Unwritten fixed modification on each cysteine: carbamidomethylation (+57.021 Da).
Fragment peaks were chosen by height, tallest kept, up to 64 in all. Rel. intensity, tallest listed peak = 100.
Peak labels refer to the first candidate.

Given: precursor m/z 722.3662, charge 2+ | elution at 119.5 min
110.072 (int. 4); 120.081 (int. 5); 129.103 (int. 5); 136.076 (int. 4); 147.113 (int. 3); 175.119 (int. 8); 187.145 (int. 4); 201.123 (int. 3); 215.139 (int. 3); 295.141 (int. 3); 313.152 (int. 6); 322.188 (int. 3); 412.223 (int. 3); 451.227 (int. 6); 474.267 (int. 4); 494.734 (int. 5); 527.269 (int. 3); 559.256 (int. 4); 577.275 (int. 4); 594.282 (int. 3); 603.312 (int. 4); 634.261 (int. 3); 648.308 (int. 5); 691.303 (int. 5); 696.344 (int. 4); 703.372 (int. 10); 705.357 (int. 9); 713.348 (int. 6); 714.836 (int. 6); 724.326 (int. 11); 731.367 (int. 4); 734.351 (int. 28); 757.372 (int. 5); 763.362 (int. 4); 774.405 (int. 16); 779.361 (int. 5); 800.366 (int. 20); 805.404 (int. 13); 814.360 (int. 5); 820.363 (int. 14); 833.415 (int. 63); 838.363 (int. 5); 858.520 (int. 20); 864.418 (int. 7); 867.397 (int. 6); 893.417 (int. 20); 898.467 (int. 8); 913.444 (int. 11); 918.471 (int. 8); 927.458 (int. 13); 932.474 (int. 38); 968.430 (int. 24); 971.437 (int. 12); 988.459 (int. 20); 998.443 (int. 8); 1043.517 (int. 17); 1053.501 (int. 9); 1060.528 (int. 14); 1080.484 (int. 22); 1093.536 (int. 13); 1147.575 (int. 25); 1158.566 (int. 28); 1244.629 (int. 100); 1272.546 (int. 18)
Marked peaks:
* 175.119 = y_1
* 295.141 = internal-PSQ-H2O
* 313.152 = internal-PSQ
* 474.267 = y_4
* 594.282 = b_6-NH3
* 603.312 = y_5
* 734.351 = y_6
* 833.415 = y_7
* 932.474 = y_8
* 1043.517 = y_9-NH3
* 1060.528 = y_9
* 1147.575 = y_10
* 1244.629 = y_11
ID: QAPSQVVMELEGR, almost certain
PTMs: none | Formula: C60H102N18O21S | Measured neutral mass: 1442.718 Da

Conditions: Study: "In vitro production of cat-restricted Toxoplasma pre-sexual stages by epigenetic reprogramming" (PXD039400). Species listed for the study: Homo sapiens and Toxoplasma gondii RH. Sample details: strain: RH AP2XII-1 mAID / AP2XI-2 mAID; material: infected human foreskin fibroblast cells; genotype: AP2XII-1 and AP2XI-2 conditional double knockdown (auxin-inducible degron); treatment: indole-3-acetic acid (AP2 depletion); time: 48 h; medium: DMEM with 10% fetal bovine serum. Digestion protease: trypsin. Instrument of acquisition: Q Exactive HF.